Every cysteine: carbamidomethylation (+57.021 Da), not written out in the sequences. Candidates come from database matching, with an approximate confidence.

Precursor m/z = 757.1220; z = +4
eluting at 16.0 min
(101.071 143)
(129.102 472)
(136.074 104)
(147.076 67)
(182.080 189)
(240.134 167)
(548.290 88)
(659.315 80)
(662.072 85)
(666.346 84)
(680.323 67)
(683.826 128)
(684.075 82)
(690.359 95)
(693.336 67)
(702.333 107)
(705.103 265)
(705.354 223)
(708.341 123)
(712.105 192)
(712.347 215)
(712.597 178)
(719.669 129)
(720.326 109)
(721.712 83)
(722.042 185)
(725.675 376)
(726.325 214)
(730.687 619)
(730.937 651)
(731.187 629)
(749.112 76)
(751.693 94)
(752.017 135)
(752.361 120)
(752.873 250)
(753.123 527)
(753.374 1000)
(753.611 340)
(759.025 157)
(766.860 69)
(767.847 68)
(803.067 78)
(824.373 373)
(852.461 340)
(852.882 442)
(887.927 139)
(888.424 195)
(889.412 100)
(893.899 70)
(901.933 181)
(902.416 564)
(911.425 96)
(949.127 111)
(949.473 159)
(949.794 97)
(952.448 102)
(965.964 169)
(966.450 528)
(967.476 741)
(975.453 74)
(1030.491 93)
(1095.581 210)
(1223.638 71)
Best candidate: SSSTEERRLHYGENGVQKDVSQRSIY, probability 0.90
Modified residues: none
Chemical formula: C126H201N41O46
Calculated mass: 3024.4649 Da
Mass error: -2.0 ppm
Matched intensity: 33%
Bonds covered: 10 of 25
Protein: Semenogelin-1 (SEMG1, P04279)
Protein's organism: Homo sapiens
Precursor neutral mass: 3024.459 Da
Termini: one end was not made by the enzyme
Residues whose order the peaks leave open: S1-G12, G15-V16, Q22-I25
Identified fragments: 101.071 = Q immonium, 136.074 = Y immonium, 147.076 = a2, 182.080 = y1, 548.290 = y9^2, 666.346 = y5, 690.359 = y12^2, 693.336 = b12-H2O^2, 702.333 = b12^2, 752.873 = precursor-NH3^4, 753.123 = precursor-NH3^4 iso1, 753.374 = y6, 766.860 = b13^2, 852.461 = y7, 901.933 = b16^2, 949.473 = y8-H2O, 965.964 = b17^2, 967.476 = y8, 1095.581 = y9, 1223.638 = y10

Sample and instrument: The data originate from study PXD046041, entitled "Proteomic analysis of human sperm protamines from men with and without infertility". This one is from Homo sapiens. Sample conditions: material: sperm; extract: acid-extracted protamines, gel bands of protamine 1 and 2. Digestion was done with chymotrypsin. For these measurements the instrument was Orbitrap Fusion Lumos.